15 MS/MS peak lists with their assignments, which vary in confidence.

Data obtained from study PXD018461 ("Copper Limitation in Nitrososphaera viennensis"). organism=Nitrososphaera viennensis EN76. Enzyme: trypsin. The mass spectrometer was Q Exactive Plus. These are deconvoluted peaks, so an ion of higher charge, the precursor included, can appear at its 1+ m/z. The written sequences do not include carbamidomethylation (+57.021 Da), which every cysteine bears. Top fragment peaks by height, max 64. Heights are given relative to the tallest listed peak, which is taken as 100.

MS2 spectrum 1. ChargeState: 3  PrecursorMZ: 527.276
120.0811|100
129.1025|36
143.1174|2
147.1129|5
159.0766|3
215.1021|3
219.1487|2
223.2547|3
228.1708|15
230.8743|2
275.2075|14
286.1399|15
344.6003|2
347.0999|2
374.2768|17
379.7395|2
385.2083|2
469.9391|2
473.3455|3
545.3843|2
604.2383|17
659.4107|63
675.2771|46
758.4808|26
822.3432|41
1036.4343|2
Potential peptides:
#1 KAECDAFVDAVVKK (firm)
Calculated mass: 1578.8076 Da | Matched intensity: 96% | Backbone bonds with an ion: 9 of 13 | Source protein: Putative oxidoreductase, short chain dehydrogenase/reductase family (NVIE_018500, A0A060HKU4) | Measured neutral mass: 1578.806 Da | Order not fixed by the main ion series: K1-D5
Peak assignments:
120.0811  imm. F
659.4107  y6
675.2771  b6
822.3432  b7
129.1025  y1-H2O
758.4808  y7
374.2768  y3
604.2383  b5
286.1399  VDA internal
228.1708  VK internal
275.2075  y2
147.1129  y1
473.3455  y4
215.1021  VD internal
385.2083  VDAV internal
1036.4343  b9
379.7395  y7++
347.0999  CDA internal

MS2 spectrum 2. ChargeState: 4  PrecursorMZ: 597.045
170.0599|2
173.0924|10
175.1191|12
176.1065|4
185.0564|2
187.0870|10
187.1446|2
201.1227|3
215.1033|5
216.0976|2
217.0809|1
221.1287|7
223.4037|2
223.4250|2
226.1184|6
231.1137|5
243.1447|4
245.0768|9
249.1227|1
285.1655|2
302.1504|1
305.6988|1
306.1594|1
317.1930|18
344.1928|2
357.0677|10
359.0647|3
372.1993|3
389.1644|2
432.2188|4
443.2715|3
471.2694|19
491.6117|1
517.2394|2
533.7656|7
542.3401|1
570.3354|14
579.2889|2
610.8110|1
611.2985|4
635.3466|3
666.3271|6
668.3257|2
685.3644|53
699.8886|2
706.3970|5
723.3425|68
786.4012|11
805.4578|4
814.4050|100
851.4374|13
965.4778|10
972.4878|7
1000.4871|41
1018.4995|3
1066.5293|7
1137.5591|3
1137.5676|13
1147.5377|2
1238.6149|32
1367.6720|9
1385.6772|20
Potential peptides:
#1 RQSVVDEWFTATNKGSFDAAR (firm)
Calculated mass: 2384.1509 Da | Matched intensity: 85% | Backbone bonds with an ion: 18 of 20 | Source protein: Cysteine synthase (cysM2, A0A060HED8) | Measured neutral mass: 2384.151 Da | Order not fixed by the main ion series: R1-Q2
Peak assignments:
814.4050  b7
723.3425  y7
685.3644  b6
1000.4871  b8
1238.6149  y12
1385.6772  y13
471.2694  b4
317.1930  y3
570.3354  b5
1137.5676  y11
851.4374  y8
175.1191  y1
173.0924  TA internal
965.4778  y9
245.0768  DE internal
1367.6720  y13-H2O
221.1287  FT-CO internal
972.4878  a8
533.7656  y10++
1066.5293  y10
666.3271  y6
231.1137  FT-H2O internal
215.1033  VD internal
243.1447  NK internal
432.2188  y4
611.2985  y12-NH3++
372.1993  b3
443.2715  a4
285.1655  b2
344.1928  TNK internal
579.2889  y5
216.0976  QS internal
542.3401  a5
249.1227  FT internal
610.8110  y12-H2O++
217.0809  DE-CO internal

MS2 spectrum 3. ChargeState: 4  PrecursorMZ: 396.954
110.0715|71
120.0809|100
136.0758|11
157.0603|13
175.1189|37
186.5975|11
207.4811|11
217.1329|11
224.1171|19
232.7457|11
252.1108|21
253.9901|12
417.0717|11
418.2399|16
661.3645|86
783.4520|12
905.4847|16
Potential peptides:
#1 LEWHNPFGSVKDR (good)
Calculated mass: 1583.7845 Da | Matched intensity: 74% | Backbone bonds with an ion: 4 of 12 | Source protein: Cysteine synthase (cysM2, A0A060HED8) | Measured neutral mass: 1583.787 Da | Order not fixed by the main ion series: L1-N5, P6-F7, G8-V10, K11-D12
Peak assignments:
120.0809  imm. F
661.3645  y6
110.0715  imm. H
175.1189  y1
252.1108  HN internal
418.2399  y3
905.4847  y8

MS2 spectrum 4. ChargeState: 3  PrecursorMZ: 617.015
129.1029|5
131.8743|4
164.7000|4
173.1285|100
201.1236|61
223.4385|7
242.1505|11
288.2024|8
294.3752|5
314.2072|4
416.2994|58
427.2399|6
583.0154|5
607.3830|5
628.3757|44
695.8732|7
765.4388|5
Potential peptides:
#1 SIIQNALKDTHPDIRK (good)
Calculated mass: 1848.0217 Da | Matched intensity: 87% | Backbone bonds with an ion: 5 of 15 | Source protein: Uncharacterized protein (NVIE_001700, A0A060HFI7) | Measured neutral mass: 1848.023 Da | Order not fixed by the main ion series: S1-I2, Q4-T10, P12-D13, I14-K16
Peak assignments:
173.1285  a2
201.1236  b2
416.2994  y3
628.3757  y5
242.1505  IQ internal
695.8732  y12-NH3++
129.1029  y1-H2O
765.4388  y6
314.2072  b3

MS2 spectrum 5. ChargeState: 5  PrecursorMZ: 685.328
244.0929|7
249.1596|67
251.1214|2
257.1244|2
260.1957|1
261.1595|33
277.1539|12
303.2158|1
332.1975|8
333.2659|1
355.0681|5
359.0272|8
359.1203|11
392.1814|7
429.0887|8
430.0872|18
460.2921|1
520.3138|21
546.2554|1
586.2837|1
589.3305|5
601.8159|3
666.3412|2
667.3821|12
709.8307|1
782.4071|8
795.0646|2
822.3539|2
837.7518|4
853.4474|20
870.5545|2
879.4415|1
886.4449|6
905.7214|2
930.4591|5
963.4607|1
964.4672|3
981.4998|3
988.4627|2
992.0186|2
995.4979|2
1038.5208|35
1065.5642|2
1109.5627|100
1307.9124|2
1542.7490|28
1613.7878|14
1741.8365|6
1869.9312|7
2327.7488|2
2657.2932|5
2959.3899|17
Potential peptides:
#1 YLDAGDMFENHFLKQAPDENRNLDETLAR (good)
Calculated mass: 3421.5997 Da | Matched intensity: 35% | Backbone bonds with an ion: 11 of 28 | Source protein: A-type ATP synthase subunit B (atpB, A0A060HSU8) | Measured neutral mass: 3421.604 Da | Order not fixed by the main ion series: Y1-L2, A4-M7, F8-H11, P17-D24, T26-R29
Peak assignments:
249.1596  a2
1542.7490  y13
1613.7878  y14
277.1539  b2
359.1203  DEN internal
244.0929  DAG internal
392.1814  b3
1869.9312  y16
1741.8365  y15
886.4449  y22+++
589.3305  y5
2657.2932  y22
988.4627  b25+++
1065.5642  y18++
992.0186  y17++
460.2921  y4

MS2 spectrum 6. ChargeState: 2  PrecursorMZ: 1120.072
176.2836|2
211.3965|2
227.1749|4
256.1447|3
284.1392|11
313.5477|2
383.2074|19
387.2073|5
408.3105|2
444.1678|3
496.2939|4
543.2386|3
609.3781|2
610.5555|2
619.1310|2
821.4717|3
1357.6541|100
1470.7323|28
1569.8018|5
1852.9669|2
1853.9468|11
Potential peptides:
#1 LLCPWVIPYSSWTGFGISR (good)
Calculated mass: 2238.1296 Da | Matched intensity: 86% | Backbone bonds with an ion: 5 of 18 | Source protein: DUF354 domain-containing protein (NVIE_007600, A0A060HE89) | Measured neutral mass: 2238.129 Da | Order not fixed by the main ion series: P4-W5, P8-R19
Peak assignments:
1357.6541  y12
1470.7323  y13
383.2074  PWV internal
284.1392  PW internal
387.2073  b3
1569.8018  y14
496.2939  PWVI internal
227.1749  b2
543.2386  CPWV internal
444.1678  CPW internal
256.1447  PW-CO internal

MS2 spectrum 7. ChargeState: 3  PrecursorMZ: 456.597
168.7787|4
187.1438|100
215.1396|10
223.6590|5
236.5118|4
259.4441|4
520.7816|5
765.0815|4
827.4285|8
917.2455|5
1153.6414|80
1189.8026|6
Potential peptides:
#1 TLLGRPEANGIAR (good)
Calculated mass: 1366.7681 Da | Matched intensity: 86% | Backbone bonds with an ion: 3 of 12 | Source protein: CCA-adding enzyme (cca, A0A060HNR9) | Measured neutral mass: 1366.769 Da | Order not fixed by the main ion series: T1-L2, G4-R5, P6-R13
Peak assignments:
187.1438  a2
1153.6414  y11
215.1396  b2
827.4285  y8
520.7816  y10++

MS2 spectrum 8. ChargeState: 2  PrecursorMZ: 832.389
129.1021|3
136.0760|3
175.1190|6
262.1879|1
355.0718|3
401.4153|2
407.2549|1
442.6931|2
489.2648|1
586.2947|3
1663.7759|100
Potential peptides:
#1 LAYESNRDETYFR (tentative)
Measured neutral mass: 1662.763 Da
Peak assignments:
1663.7759  p
175.1190  y1
136.0760  imm. Y
586.2947  y4

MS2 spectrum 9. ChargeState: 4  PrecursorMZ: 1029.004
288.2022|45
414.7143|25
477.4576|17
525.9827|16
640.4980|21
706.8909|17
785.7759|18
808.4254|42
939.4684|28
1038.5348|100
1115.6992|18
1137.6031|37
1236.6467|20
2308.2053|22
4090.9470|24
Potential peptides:
#1 VISMGNKVDMDESDVLELLAEDEDTKVVVMYLEDIR (tentative)
Measured neutral mass: 4111.987 Da
Peak assignments:
1038.5348  y8
288.2022  y2
808.4254  y6
1137.6031  y9
939.4684  y7

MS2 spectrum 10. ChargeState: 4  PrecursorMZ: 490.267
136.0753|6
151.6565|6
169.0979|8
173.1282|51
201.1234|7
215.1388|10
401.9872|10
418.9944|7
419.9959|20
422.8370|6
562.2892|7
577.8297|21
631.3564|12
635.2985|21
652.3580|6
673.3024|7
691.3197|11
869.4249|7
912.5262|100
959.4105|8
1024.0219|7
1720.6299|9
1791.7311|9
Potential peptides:
#1 FRGDQSLLEPAIKEAQR (good)
Calculated mass: 1957.0381 Da | Matched intensity: 61% | Backbone bonds with an ion: 4 of 16 | Source protein: Probable cobyric acid synthase (cobQ, A0A060HUB3) | Measured neutral mass: 1957.039 Da | Order not fixed by the main ion series: F1-S6, L8-E9, P10-I12, K13-R17
Peak assignments:
912.5262  y8
173.1282  SL-CO internal
577.8297  y10++
631.3564  y5
691.3197  b6
169.0979  PA internal
201.1234  SL internal
673.3024  b6-H2O

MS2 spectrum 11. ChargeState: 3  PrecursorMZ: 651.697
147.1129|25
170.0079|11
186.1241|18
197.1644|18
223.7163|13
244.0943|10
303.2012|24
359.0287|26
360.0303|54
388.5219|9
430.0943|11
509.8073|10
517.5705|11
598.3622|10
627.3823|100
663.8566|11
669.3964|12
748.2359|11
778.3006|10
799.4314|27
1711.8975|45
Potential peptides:
#1 KLGADIAVNSGKGDPVQGVK (good)
Calculated mass: 1952.0691 Da | Matched intensity: 61% | Backbone bonds with an ion: 7 of 19 | Source protein: NAD-dependent alcohol dehydrogenase (adh2, A0A060HK42) | Measured neutral mass: 1952.069 Da | Order not fixed by the main ion series: K1-L2, G3-I6, V8-K12, G13-D14, P15-Q17, G18-V19
Peak assignments:
627.3823  y6
1711.8975  y18
799.4314  y8
147.1129  y1
303.2012  y3
186.1241  GK internal
669.3964  b7
663.8566  b14++
244.0943  GAD internal
598.3622  b6

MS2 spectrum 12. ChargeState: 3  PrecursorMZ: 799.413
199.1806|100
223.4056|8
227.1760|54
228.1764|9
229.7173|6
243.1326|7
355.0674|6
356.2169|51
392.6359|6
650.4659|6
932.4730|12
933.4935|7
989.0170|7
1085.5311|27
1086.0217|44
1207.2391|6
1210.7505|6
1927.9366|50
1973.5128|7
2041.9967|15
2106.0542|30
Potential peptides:
#1 ILEIGQNGIRTEFSNKGTM(ox)SGK (tentative)
Measured neutral mass: 2395.217 Da
Peak assignments:
199.1806  a2
227.1760  b2
356.2169  b3
1927.9366  y18
2106.0542  b19
1085.5311  y20++
243.1326  LE internal

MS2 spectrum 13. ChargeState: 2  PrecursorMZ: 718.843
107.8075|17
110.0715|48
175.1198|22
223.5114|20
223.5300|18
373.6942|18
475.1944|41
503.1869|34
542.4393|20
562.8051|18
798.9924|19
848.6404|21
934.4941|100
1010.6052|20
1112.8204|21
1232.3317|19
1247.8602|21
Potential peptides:
#1 YSDHPYVEATVR (tentative)
Measured neutral mass: 1435.671 Da
Peak assignments:
934.4941  y8
110.0715  imm. H
475.1944  a4
503.1869  b4
175.1198  y1

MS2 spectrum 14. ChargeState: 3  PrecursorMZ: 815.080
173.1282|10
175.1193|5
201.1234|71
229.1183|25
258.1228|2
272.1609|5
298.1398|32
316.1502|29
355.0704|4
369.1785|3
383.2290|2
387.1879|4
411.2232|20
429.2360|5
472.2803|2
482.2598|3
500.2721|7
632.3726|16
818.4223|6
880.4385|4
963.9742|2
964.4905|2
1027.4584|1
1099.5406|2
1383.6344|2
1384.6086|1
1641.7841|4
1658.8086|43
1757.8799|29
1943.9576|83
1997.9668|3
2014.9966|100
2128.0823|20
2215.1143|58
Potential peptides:
#1 DISIAWVPREQNSEADKLSER (good)
Calculated mass: 2442.2139 Da | Matched intensity: 94% | Backbone bonds with an ion: 8 of 20 | Source protein: Ribonuclease H (rnhA, A0A060HFR3) | Measured neutral mass: 2442.218 Da | Order not fixed by the main ion series: D1-I2, P8-D16, K17-E20
Peak assignments:
2014.9966  y17
1943.9576  y16
201.1234  a2
2215.1143  y19
1658.8086  y14
298.1398  b3-H2O
316.1502  b3
1757.8799  y15
229.1183  b2
2128.0823  y18
411.2232  b4-H2O
632.3726  y5
500.2721  b5
175.1193  y1
272.1609  SIA internal
429.2360  b4
1641.7841  y14-NH3
1997.9668  y17-NH3
482.2598  b5-H2O
472.2803  a5
258.1228  AW internal
1099.5406  y19-NH3++
963.9742  y16-NH3++

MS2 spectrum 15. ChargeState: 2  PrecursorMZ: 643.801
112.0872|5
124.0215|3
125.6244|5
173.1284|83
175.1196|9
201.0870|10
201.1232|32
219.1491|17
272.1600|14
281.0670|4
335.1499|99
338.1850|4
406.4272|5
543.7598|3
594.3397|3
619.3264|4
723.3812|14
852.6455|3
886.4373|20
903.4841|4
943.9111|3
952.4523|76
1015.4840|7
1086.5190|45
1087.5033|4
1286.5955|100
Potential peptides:
#1 VFRSEFADCR (good)
Calculated mass: 1285.5874 Da | Matched intensity: 54% | Backbone bonds with an ion: 3 of 9 | Source protein: Serine hydroxymethyltransferase (glyA, A0A060HMT8) | Measured neutral mass: 1285.587 Da | Order not fixed by the main ion series: V1-E5, F6-D8
Peak assignments:
1286.5955  p
335.1499  y2
952.4523  b8
219.1491  a2
175.1196  y1
112.0872  imm. R-NH3
619.3264  b5